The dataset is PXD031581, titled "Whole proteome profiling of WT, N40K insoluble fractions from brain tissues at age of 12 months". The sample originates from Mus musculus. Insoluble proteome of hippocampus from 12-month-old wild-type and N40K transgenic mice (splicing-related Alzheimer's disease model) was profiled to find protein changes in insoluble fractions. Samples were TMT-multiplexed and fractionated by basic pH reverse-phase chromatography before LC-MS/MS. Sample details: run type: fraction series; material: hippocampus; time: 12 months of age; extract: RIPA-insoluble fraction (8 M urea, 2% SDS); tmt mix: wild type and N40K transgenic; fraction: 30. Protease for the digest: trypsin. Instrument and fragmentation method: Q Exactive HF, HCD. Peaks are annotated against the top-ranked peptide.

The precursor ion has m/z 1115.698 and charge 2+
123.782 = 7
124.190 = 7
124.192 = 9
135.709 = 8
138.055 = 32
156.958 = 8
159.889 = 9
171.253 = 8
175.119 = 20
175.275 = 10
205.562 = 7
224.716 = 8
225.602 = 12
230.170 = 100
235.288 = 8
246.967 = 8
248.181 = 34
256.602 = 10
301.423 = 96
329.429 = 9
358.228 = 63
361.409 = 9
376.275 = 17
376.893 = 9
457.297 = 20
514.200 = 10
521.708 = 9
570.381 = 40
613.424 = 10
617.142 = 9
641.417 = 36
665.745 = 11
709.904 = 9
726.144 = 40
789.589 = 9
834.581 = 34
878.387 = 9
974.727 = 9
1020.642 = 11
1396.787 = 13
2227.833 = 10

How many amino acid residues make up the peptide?
Residues: 14.

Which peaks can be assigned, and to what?
376.275,y1
834.581,y3
1020.642,y5
358.228,b1
457.297,b2
570.381,b3
641.417,b4
1396.787,b11
613.424,a4
230.170,whole tag

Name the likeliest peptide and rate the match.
{"[TMT6plex]-QVLALQSQLADTK[TMT6plex]K[TMT6plex]": "fairly confident, 90%"}

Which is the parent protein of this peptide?
Myosin-10 (Myh10, Q61879), residues 1365 to 1378.

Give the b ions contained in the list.
b1, b2, b3, b4 and b11.

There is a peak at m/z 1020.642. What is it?
Peak at m/z 1020.642, assigned y5: the last 5 residues (ADTKK), charge 1+.

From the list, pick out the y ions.
y1, y3 and y5.